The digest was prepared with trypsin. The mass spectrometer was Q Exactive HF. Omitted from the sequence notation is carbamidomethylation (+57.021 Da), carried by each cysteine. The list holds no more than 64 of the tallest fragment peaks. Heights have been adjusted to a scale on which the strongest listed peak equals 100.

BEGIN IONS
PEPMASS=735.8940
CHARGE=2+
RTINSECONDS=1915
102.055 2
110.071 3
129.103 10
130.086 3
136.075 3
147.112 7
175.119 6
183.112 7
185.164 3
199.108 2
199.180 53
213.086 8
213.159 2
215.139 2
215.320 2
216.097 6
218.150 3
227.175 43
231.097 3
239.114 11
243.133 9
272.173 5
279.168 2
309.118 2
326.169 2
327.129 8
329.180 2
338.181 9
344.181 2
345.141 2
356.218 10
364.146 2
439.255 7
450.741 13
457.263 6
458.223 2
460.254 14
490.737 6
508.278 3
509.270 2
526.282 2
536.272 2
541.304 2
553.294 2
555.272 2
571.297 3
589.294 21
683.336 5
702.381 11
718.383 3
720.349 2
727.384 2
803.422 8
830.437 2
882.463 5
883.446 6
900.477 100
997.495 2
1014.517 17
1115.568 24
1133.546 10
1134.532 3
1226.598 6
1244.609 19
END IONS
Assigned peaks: y8 (900.477); a2 (199.180); b2 (227.175); y10 (1115.568); y11 (1244.609); y9 (1014.517); y4 (460.254); y8²⁺ (450.741); y6 (702.381); b3 (356.218); y1-H2O (129.103); int. LE (243.133); int. ETN-H2O (327.129); y7 (803.422); int. ET-H2O (213.086); y1 (147.112); b4-H2O (439.255); int. TN (216.097); b4 (457.263); y11-H2O (1226.598); y8-NH3 (883.446); y8-H2O (882.463); int. PTVE(+14.02)NQ (683.336); int. ET (231.097); y2 (218.150); y1-NH3 (130.086); int. LE-CO (215.139); int. LETN (458.223); y9-NH3 (997.495); b5-H2O (553.294); int. LET (344.181); int. PTVE(+14.02)N (555.272); precursor-NH3²⁺ (727.384); int. PT (199.108); int. ETN (345.141); y3-NH3 (329.180); imm E (102.055); int. LET-H2O (326.169)
Likeliest peptide: LLETNPTVE(+14.02)NQAK (outside chance, 30%)